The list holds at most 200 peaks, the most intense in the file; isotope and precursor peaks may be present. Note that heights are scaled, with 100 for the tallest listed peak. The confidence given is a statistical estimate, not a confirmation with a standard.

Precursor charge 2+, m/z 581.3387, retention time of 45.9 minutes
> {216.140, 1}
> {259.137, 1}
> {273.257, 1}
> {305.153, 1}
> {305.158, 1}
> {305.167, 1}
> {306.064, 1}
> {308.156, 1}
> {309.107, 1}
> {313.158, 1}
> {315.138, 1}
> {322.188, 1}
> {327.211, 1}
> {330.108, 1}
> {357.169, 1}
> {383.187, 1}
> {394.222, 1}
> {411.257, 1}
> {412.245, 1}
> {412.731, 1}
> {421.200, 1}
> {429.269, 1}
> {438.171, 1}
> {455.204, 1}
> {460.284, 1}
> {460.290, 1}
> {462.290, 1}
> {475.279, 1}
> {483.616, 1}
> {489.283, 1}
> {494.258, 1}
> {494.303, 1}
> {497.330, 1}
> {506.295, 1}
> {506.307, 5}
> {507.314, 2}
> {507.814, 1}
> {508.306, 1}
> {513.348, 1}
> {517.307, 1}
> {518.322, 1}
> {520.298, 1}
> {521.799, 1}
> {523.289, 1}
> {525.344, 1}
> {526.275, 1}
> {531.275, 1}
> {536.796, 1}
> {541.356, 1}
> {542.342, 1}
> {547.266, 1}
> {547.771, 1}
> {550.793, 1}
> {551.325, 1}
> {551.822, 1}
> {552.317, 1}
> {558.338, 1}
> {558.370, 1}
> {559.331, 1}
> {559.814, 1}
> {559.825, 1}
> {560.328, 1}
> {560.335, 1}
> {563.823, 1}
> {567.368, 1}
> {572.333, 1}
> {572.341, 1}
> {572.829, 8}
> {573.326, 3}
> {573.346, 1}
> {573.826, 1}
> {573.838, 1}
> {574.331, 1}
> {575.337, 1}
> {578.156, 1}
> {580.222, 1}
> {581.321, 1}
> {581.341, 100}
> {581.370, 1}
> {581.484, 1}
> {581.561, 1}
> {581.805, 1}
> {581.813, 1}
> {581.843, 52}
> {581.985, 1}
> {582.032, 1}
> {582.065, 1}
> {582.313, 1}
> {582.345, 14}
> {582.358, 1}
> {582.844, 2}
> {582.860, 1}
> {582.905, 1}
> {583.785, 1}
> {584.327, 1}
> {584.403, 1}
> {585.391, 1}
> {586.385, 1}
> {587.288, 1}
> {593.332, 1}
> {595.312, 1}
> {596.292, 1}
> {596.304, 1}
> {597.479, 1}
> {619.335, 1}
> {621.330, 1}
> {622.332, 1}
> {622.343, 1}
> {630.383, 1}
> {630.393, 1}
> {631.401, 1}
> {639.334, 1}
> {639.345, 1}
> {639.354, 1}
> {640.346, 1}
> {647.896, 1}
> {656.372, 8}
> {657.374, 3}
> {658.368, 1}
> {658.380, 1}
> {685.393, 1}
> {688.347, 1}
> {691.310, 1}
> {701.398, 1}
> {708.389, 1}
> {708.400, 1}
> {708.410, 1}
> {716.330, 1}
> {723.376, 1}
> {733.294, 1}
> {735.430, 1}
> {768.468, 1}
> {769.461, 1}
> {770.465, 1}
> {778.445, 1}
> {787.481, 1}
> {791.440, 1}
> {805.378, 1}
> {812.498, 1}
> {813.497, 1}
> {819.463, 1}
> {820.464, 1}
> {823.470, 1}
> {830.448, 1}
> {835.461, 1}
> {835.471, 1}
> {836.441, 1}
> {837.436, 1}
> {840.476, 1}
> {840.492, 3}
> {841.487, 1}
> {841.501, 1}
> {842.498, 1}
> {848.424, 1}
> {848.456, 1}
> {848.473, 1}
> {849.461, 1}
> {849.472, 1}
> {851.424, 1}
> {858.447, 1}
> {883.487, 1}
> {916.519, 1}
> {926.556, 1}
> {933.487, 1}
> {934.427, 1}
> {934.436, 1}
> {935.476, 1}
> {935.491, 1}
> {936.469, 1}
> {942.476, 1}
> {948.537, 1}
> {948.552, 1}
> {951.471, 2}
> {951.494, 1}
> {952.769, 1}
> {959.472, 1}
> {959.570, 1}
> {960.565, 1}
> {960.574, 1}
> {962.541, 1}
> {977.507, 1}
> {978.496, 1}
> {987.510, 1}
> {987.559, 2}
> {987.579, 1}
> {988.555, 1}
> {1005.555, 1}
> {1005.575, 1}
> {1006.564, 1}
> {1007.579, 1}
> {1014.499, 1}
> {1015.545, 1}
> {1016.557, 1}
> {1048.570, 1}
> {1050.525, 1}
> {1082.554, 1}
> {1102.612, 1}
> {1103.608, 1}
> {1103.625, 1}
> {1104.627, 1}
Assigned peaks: 322.188: y2 +FR, 506.307: y4 +LA, 621.330: y5 +D, 835.471: y7 +TI, 948.552: y8 +I, 1005.575: y9 +G, 327.211: b3 +RGI, 656.372: b6 +TID, 769.461: b7 +L, 840.492: b8 +A, 987.559: b9 +F, 305.167: y2-NH3, 489.283: y4-NH3, 639.345: b6-NH3, 823.470: b8-NH3, 812.498: a8, 959.570: a9, 572.333: precursor-H2O^2+, 572.829: precursor-NH3^2+, 581.341: precursor^2+, 507.314: y4 13C, 573.326: precursor-NH3^2+ 13C, 573.826: precursor-NH3^2+ 13C2, 574.331: precursor-NH3^2+ 13C3, 622.332: y5 13C, 657.374: b6 13C, 658.380: b6 13C2, 770.465: b7 13C, 813.497: a8 13C, 841.501: b8 13C, 842.498: b8 13C2, 960.565: a9 13C, 960.574: a9 13C, 988.555: b9 13C
Suggested sequence: RGITIDLAFR
Assignment confidence: secure
Mods: none
Monoisotopic mass: 1160.6666 Da
Precursor mass error: -3.2 ppm
Share of listed intensity explained: 54%
Bond coverage: 8 of 9
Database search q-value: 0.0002
Observed mass: 1160.663 Da

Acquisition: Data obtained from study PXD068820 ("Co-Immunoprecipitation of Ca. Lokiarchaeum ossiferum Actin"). The sample material stems from Candidatus Lokiarchaeum ossiferum. Sample conditions: material: formaldehyde-crosslinked cell lysate; treatment: IgG beads (control); extract: immunoprecipitation, on-bead digest. The peptides result from digestion with trypsin. The data come from timsTOF HT.